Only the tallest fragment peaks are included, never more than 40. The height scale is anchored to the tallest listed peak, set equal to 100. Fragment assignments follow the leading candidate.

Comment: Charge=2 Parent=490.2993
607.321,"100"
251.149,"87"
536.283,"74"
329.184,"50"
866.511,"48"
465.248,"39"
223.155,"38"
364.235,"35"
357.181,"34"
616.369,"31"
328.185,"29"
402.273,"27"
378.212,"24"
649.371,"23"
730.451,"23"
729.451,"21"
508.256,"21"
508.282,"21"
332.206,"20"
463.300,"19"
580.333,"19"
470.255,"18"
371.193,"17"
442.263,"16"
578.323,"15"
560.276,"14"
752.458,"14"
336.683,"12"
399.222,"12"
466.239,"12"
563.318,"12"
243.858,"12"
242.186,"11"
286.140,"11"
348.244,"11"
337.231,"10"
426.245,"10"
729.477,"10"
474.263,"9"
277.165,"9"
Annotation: 402.27 y4, 616.37 y6, 729.45 y7, 866.51 y8, 251.15 b2, 364.24 b3, 463.30 b4, 578.32 b5, 649.37 b6, 242.19 y2-H2O, 223.16 a2, 286.14 internal-VDA, 328.19 internal-LVD, 371.19 internal-DAAL, 399.22 internal-LVDA, 465.25 internal-HLVD
Match: IHLVDAALK
Confidence in the match: near certain, 99%
Alternative assignments: none in contention
PTMs: none; Formula: C45H78N12O12; Monoisotopic mass: 978.5862 Da; Explained intensity: 46%; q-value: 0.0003; Measured neutral mass: 978.584 Da; Residues the ladder does not order: A7-K9

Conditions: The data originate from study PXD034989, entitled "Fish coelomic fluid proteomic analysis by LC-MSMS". Protease: trypsin. Instrument for these spectra: timsTOF Pro.